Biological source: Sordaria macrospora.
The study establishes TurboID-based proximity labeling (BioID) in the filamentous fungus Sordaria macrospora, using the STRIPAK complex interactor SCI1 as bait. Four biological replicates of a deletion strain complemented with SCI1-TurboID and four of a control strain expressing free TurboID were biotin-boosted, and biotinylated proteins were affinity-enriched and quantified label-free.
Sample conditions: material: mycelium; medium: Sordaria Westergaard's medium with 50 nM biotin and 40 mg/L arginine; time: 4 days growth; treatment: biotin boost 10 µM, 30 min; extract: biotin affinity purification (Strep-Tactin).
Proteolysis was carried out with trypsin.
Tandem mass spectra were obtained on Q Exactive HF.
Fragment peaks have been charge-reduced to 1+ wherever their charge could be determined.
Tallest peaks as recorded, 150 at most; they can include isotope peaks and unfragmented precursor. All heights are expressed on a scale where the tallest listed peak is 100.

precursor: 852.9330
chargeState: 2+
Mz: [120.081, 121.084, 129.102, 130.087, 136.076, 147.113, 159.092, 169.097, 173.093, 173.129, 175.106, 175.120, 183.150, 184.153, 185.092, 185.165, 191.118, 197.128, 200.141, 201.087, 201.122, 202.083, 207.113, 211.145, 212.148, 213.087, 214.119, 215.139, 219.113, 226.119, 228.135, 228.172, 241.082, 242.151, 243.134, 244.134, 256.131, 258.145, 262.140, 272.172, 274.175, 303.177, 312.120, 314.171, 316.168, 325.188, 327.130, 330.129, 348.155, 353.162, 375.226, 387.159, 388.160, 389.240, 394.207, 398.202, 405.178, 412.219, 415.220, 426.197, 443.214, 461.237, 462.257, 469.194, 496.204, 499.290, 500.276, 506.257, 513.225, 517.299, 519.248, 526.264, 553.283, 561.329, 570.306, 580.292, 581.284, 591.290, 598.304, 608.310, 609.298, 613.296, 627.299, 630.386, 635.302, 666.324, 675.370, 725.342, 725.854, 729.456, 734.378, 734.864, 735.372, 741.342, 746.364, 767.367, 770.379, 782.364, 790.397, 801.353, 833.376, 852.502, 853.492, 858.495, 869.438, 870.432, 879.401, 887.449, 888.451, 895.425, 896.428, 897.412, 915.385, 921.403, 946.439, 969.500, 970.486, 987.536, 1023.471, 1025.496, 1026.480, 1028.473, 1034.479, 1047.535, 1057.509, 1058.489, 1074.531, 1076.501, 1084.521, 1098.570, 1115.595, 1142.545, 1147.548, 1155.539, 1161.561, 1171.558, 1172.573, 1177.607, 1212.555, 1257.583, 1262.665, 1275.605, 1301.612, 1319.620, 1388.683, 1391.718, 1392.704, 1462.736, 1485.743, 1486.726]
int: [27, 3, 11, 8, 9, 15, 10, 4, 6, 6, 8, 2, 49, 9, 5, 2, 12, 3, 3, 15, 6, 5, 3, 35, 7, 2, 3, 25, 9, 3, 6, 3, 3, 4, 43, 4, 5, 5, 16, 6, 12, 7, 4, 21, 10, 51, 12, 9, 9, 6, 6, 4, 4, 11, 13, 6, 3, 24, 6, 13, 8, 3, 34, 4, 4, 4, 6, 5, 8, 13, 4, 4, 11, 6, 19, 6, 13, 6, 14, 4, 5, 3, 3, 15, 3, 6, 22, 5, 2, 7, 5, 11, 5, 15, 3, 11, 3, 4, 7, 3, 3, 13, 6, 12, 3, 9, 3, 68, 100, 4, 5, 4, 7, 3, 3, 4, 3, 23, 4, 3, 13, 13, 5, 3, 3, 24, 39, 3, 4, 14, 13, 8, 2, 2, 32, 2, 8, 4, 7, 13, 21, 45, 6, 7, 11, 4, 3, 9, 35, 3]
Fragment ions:
- y1, 147.11
- y3, 389.24
- y4, 517.30
- y5, 630.39
- y6, 729.46
- y7, 858.50
- y8, 987.54
- y9, 1115.60
- y10, 1262.67
- y11, 1391.72
- y12, 1462.74
- b2, 243.13
- b3, 314.17
- b4, 443.21
- y1-H2O, 129.10
- y1-NH3, 130.09
- y2-H2O, 258.15
- y4-H2O, 499.29
- y4-NH3, 500.28
- y9-NH3, 1098.57
- b10-NH3, 1171.56
- a2, 215.14
- a4, 415.22
- EAE-H2O internal, 312.12
- EAE internal, 330.13
- AEF internal, 348.16
- EFQ internal, 405.18
- imm(F), 120.08
- imm(F) M+1, 121.08
Match: LEAEFQEEVLQLEK
Chance of being right: 0.99
Modified residues: none
Chemical formula: C76H121N17O27
Theoretical neutral mass: 1703.8618 Da
Precursor error: -6.1 ppm
Explained intensity: 22%
Source protein: Nucleosome assembly protein (SMACR_04506, A0A8S9A309)
Organism: Sordaria macrospora